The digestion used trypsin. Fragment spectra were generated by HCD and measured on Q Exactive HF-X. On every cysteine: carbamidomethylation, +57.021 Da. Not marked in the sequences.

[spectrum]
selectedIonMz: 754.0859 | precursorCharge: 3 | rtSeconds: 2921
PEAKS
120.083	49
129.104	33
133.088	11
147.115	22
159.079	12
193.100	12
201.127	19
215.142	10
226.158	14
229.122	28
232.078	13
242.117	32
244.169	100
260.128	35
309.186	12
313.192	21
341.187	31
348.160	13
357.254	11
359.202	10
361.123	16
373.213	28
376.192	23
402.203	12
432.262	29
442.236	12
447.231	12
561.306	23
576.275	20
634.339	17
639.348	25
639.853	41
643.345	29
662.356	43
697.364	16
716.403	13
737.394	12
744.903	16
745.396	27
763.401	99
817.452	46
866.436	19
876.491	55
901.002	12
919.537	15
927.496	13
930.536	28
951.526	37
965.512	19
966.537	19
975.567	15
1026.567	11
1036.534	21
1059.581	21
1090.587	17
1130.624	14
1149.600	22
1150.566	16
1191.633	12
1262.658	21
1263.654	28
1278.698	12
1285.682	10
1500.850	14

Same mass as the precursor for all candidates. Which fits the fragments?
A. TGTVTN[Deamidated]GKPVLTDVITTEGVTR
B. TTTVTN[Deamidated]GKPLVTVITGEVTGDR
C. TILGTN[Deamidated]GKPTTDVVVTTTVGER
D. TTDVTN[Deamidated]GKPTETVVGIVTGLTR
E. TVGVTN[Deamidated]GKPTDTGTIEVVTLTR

TGTVTN[Deamidated]GKPVLTDVITTEGVTR, candidate A.

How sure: 95%
Explained peaks: 432.262 -> y4, 561.306 -> y5 +E, 662.356 -> y6 +T, 763.401 -> y7 +T, 876.491 -> y8 +I, 975.567 -> y9 +V, 1090.587 -> y10 +D, 1191.633 -> y11 +T, 1500.850 -> y14 +PVL, 901.002 -> y17²⁺ +N[Deamidated]GK, 951.526 -> y18²⁺ +T, 159.079 -> b2 +TG, 260.128 -> b3 +T, 359.202 -> b4 +V, 1285.682 -> b13, 643.345 -> b13²⁺, 745.396 -> y7-H2O, 242.117 -> b3-H2O, 341.187 -> b4-H2O, 442.236 -> b5-H2O, 634.339 -> b13-H2O²⁺, 1130.624 -> parent²⁺, 402.203 -> int. TN[Deamidated]GK